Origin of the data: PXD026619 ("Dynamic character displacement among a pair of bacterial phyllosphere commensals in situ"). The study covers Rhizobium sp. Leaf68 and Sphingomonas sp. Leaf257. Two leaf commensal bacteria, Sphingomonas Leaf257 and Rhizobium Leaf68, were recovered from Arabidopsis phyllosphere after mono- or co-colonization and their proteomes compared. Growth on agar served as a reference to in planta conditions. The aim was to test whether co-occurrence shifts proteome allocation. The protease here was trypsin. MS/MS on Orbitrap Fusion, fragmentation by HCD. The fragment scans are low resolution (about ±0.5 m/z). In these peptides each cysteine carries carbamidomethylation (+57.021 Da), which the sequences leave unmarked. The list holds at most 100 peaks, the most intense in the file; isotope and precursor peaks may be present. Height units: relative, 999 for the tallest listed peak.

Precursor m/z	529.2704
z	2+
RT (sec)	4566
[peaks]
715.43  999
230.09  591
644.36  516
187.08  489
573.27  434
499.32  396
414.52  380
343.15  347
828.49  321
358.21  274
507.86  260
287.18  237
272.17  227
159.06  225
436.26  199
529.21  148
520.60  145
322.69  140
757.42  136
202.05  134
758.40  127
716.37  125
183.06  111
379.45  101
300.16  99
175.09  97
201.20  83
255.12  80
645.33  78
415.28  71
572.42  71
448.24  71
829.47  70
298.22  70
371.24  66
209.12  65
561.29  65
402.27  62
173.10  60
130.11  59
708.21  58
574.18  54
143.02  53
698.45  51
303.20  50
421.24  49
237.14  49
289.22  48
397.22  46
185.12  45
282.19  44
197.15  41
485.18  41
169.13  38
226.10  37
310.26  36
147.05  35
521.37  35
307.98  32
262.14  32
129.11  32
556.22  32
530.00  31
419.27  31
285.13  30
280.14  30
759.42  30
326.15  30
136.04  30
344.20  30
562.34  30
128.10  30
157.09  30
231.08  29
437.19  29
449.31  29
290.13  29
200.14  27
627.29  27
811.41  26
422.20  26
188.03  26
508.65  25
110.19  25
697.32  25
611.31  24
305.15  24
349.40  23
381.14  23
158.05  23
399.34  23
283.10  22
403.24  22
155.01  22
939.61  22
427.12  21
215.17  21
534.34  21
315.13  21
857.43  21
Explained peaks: [(175.09, "y1 +R"), (289.22, "y2 +N"), (436.26, "y3 +F"), (573.27, "y4 +H"), (287.18, "y4(2+)"), (644.36, "y5 +A"), (322.69, "y5(2+)"), (715.43, "y6 +A"), (358.21, "y6(2+)"), (828.49, "y7 +L"), (230.09, "b1 +[+43.0058]-W"), (343.15, "b2 +L"), (485.18, "b4 +AA"), (272.17, "y2-17"), (419.27, "y3-17"), (627.29, "y5-17"), (811.41, "y7-17"), (202.05, "a1"), (315.13, "a2"), (520.60, "precursor-18(2+)"), (110.19, "imm(H)"), (159.06, "imm(W)"), (437.19, "y3 iso1"), (574.18, "y4 iso1"), (645.33, "y5 iso1"), (716.37, "y6 iso1"), (829.47, "y7 iso1")]
Plausible peptides: {"[+43.0058]-WLAAHFNR": 0.90}
Elemental formula: C49H68N16O11 | Monoisotopic mass: 1056.5253 Da | Mass error: +0.8 ppm | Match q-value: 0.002 | Order not fixed by the main ion series: none